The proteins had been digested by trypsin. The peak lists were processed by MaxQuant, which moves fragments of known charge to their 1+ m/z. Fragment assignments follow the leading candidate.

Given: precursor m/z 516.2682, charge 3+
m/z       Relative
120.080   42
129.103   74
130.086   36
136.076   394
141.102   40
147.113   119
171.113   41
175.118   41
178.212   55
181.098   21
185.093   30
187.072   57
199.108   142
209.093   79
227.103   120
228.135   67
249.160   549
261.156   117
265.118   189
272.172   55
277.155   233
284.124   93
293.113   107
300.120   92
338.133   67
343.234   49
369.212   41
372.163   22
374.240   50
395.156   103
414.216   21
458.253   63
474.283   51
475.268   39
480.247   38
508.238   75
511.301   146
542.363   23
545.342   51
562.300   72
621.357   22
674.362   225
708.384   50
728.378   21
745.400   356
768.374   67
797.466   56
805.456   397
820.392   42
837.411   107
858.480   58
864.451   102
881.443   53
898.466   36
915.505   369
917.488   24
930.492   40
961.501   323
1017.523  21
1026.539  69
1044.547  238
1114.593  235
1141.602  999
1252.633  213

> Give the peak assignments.
  147.113 y1 +K
  261.156 y2 +N
  374.240 y3 +L
  511.301 y4 +H
  674.362 y5 +Y
  745.400 y6 +A
  858.480 y7 +L
  915.505 y8 +G
  458.253 y8^2
  1044.547 y9 +E
  1141.602 y10 +P
  277.155 b2 +IY
  129.103 y1-H2O
  130.086 y1-NH3
  728.378 y6-NH3
  1026.539 y9-H2O
  562.300 y10-H2O^2
  1252.633 y11-H2O
  249.160 a2
  171.113 int. GL
  187.072 int. EG
  199.108 int. EP-CO
  209.093 int. EP-H2O
  227.103 int. EP
  228.135 int. LN
  265.118 int. YE-CO
  284.124 int. PEG
  293.113 int. YE
  414.216 int. YHL
  136.076 Y immonium

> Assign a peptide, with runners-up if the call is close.
IYEPEGLAYHLNK (99%)

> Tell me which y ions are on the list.
y1, y2, y3, y4, y5, y6, y7, y8, y9 and y10.